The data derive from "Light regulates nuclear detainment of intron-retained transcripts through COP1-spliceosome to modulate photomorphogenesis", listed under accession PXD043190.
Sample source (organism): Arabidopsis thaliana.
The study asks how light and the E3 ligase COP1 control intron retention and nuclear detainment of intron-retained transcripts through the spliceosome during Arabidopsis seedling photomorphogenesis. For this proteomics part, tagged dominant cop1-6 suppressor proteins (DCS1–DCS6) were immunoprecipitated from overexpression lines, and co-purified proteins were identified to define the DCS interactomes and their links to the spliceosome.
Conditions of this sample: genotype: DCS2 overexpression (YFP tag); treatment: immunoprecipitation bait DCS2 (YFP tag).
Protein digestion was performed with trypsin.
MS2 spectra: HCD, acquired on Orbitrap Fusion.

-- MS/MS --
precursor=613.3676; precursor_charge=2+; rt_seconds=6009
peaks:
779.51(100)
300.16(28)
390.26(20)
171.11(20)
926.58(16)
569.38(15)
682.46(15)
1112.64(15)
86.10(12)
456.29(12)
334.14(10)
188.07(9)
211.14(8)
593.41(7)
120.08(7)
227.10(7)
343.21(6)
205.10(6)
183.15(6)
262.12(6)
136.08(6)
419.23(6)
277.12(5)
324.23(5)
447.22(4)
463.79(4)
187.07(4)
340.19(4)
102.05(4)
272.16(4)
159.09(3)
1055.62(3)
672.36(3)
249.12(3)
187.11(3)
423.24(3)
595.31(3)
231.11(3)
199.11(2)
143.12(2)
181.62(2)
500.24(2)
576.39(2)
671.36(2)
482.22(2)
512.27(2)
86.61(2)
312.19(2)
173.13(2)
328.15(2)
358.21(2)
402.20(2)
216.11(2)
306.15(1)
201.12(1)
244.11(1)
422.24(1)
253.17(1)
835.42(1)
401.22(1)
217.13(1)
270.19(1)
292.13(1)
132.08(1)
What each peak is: 187.11 (y2 +PA) | 343.21 (y3 +R) | 456.29 (y4 +I) | 569.38 (y5 +I) | 682.46 (y6 +L) | 779.51 (y7 +P) | 390.26 (y7++) | 926.58 (y8 +F) | 463.79 (y8++) | 1055.62 (y9 +E) | 1112.64 (y10 +G) | 171.11 (b2 +IG) | 300.16 (b3 +E) | 447.22 (b4 +F) | 143.12 (a2) | 272.16 (a3) | 419.23 (a4) | 183.15 (internal PL-CO) | 187.07 (internal GE) | 211.14 (internal PL) | 249.12 (internal EF-CO) | 270.19 (internal IR) | 277.12 (internal EF) | 324.23 (internal PLI) | 334.14 (internal GEF) | 358.21 (internal FPL) | 593.41 (internal PLIIR) | 86.10 (imm L/I) | 102.05 (imm E) | 120.08 (imm F)
Candidate: IGEFPLIIRPA
Match probability: 99%
Modifications: none
Molecular formula: C59H96N14O14
Calculated monoisotopic mass: 1224.7230 Da
Precursor error: -2.0 ppm
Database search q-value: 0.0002
Measured neutral mass: 1224.721 Da
Cleavage: one end was not made by the enzyme